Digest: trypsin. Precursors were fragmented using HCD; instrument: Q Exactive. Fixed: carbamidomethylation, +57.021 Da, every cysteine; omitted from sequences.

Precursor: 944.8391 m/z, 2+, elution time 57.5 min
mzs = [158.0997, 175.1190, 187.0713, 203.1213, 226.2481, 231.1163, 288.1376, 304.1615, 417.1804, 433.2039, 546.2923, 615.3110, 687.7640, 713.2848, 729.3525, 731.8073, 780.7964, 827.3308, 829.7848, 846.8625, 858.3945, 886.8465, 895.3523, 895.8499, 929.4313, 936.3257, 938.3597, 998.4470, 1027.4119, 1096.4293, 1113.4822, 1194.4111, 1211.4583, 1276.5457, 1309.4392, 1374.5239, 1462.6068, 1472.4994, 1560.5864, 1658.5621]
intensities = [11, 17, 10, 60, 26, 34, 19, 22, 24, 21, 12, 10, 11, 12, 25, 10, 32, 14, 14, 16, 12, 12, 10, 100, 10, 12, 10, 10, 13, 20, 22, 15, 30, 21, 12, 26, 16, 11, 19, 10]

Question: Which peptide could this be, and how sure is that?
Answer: MVGEYDS(+79.97)AENS(+79.97)LEER
Match probability: 0.99

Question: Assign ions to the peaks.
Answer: y1 at 175.1190; y2 at 304.1615; y3 at 433.2039; y4 at 546.2923; y5 at 713.2848; y6 at 827.3308; y8 at 1027.4119; y9 at 1194.4111; y10 at 1309.4392; y11 at 1472.4994; y13 at 1658.5621; y13 2+ at 829.7848; b2 at 231.1163; b3 at 288.1376; b4 at 417.1804; y5-H3PO4 at 615.3110; y6-H3PO4 at 729.3525; y7-H3PO4 at 858.3945; y7-H2O at 938.3597; y8-H3PO4 at 929.4313; y9-H3PO4 at 1096.4293; y10-H3PO4 at 1211.4583; y11-H3PO4 at 1374.5239; y11-H3PO4 2+ at 687.7640; y13-H3PO4 at 1560.5864; y13-H3PO4 2+ at 780.7964; a2 at 203.1213; precursor-H3PO4 2+ at 895.8499; precursor-NH3 2+ at 936.3257; GE internal at 187.0713

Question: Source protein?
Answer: Lysine-specific demethylase REF6 (REF6, Q9STM3), residues 1114 to 1128; it is shared, with other genes numbering 3.